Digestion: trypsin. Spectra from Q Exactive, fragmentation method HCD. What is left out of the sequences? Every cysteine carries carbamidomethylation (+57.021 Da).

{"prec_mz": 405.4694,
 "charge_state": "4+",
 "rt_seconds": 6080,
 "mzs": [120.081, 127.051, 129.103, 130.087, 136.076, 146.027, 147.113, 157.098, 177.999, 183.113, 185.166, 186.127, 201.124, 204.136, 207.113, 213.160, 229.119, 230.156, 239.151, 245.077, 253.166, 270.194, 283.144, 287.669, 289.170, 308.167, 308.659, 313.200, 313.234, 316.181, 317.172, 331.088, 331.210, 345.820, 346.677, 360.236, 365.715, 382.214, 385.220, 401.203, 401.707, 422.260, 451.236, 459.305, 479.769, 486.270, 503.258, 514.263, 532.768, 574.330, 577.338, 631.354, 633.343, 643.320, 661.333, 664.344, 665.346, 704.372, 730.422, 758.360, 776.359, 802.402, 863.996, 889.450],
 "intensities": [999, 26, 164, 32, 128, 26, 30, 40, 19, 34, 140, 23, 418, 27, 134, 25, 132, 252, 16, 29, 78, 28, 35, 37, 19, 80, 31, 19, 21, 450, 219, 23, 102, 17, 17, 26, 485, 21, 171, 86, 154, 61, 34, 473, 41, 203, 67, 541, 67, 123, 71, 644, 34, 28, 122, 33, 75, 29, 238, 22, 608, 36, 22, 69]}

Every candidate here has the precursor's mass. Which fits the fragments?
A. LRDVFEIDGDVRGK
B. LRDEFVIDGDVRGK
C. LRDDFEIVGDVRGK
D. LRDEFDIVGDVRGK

D

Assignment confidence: 0.99
Explained peaks: [(120.081, "imm. F"), (129.103, "y1-H2O"), (130.087, "y1-NH3"), (147.113, "y1"), (157.098, "int. VG"), (185.166, "int. IV-CO"), (201.124, "int. DI-CO"), (204.136, "y2"), (213.160, "int. IV"), (229.119, "int. DI"), (230.156, "y4++"), (245.077, "int. DE"), (253.166, "b2-NH3"), (270.194, "b2"), (287.669, "y5++"), (313.200, "int. VRG"), (316.181, "y6++"), (360.236, "y3"), (365.715, "y7++"), (385.220, "b3"), (422.260, "y8++"), (459.305, "y4"), (479.769, "y9++"), (486.270, "a4"), (514.263, "b4"), (574.330, "y5"), (631.354, "y6"), (643.320, "b5-H2O"), (661.333, "b5"), (730.422, "y7"), (776.359, "b6"), (889.450, "b7")]